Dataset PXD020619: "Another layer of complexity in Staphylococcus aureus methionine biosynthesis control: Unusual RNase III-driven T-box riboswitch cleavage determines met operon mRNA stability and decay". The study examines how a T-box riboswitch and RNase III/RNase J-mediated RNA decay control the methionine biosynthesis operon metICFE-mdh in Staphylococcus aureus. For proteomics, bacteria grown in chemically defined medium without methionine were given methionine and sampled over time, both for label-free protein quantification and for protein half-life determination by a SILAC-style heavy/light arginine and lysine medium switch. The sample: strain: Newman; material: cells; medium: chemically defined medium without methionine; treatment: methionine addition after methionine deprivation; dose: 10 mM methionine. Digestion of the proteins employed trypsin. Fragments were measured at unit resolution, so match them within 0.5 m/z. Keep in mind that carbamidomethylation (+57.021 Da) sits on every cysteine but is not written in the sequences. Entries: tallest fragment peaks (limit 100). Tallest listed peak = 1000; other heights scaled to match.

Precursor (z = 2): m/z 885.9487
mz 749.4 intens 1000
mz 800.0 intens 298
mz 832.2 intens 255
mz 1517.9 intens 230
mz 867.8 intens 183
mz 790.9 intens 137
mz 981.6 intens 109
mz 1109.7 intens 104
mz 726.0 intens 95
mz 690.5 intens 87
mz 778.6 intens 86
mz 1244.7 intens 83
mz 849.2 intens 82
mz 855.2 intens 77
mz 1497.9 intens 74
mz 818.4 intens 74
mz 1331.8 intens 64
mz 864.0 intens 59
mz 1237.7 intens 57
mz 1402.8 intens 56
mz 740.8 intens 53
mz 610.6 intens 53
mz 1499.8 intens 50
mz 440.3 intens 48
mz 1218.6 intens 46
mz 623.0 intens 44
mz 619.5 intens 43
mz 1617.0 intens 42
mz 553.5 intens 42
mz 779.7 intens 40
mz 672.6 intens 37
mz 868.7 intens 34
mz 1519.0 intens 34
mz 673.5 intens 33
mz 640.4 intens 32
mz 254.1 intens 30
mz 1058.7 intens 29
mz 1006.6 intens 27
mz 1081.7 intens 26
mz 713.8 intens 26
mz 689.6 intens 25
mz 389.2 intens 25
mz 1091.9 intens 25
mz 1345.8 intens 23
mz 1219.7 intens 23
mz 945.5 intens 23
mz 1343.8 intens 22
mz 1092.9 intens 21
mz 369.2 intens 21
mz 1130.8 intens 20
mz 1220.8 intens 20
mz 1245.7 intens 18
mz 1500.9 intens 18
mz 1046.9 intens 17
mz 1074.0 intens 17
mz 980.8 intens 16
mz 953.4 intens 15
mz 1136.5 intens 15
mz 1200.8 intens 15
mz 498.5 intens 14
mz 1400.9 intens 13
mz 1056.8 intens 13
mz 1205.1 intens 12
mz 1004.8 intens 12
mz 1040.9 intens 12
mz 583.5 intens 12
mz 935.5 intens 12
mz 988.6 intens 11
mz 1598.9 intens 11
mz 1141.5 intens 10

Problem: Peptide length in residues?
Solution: Residues: 15.

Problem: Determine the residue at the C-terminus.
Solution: Lysine (K)

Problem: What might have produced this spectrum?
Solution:
- ATTPYQQYQHIADVK(+8.01) (very strong)

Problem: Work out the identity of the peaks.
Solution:
369.2  y3
440.3  y4
553.5  y5
690.5  y6
981.6  y8
1109.7  y9
1237.7  y10
619.5  y10(2+)
1497.9  y12
749.4  y12(2+)
1081.7  b9
1218.6  b10
1331.8  b11
1402.8  b12
1517.9  b13
672.6  y6-H2O
790.9  y13-H2O(2+)
935.5  b8-H2O
1499.8  b13-H2O
800.0  y13(2+) or b14-H2O(2+)
1519.0  b13 13C